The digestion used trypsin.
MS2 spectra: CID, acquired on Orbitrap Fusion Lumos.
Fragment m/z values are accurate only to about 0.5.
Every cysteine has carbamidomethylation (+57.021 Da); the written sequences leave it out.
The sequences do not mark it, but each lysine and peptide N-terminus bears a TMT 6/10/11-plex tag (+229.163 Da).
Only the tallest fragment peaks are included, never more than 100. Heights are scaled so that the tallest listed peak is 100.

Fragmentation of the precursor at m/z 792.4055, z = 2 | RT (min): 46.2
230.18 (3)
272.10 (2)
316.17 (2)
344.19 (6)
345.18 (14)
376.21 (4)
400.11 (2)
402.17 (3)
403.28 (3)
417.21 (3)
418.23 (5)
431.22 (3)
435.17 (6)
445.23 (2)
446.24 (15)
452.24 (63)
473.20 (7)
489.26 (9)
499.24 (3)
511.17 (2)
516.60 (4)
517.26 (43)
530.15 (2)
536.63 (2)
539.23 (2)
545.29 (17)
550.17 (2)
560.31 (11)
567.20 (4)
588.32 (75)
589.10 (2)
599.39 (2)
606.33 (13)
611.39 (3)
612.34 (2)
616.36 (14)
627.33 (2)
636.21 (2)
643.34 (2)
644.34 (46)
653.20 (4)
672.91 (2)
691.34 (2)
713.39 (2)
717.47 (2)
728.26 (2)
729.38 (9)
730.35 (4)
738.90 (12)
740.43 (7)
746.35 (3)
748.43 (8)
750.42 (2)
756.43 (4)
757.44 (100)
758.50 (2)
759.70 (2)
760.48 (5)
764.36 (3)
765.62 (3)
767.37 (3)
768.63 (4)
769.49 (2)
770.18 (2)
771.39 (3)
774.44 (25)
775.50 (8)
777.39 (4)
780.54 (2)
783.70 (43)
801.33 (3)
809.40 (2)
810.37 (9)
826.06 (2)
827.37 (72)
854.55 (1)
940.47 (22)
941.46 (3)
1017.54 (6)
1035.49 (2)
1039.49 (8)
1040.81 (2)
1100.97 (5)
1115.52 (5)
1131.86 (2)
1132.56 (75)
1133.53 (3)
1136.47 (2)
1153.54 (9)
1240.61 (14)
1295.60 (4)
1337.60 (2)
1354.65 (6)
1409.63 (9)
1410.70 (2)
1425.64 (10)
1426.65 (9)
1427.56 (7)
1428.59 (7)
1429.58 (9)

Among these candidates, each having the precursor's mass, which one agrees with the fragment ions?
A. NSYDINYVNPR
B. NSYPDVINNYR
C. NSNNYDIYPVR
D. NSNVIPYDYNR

Choose D, NSNVIPYDYNR. How many b and y ions match? 6 for A, 8 for B, 7 for C and 18 for D.

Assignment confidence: 0.99
Fragment annotation: 316.17 (a_1), 344.19 (b_1), 431.22 (b_2), 435.17 (y_3-NH3), 452.24 (y_3), 517.26 (a_3), 545.29 (b_3), 550.17 (y_4-NH3), 567.20 (y_4), 616.36 (a_4), 627.33 (b_4-NH3), 644.34 (b_4), 729.38 (a_5), 740.43 (b_5-NH3), 757.44 (b_5), 758.50 (b_5 M+1), 783.70 (parent-H2O^2+), 809.40 (y_6-H2O), 810.37 (y_6-NH3), 827.37 (y_6), 940.47 (y_7), 941.46 (y_7 M+1), 1017.54 (b_7), 1039.49 (y_8), 1115.52 (b_8-NH3), 1132.56 (b_8), 1133.53 (b_8 M+1), 1153.54 (y_9), 1240.61 (y_10), 1295.60 (b_9), 1409.63 (b_10), 1410.70 (b_10 M+1)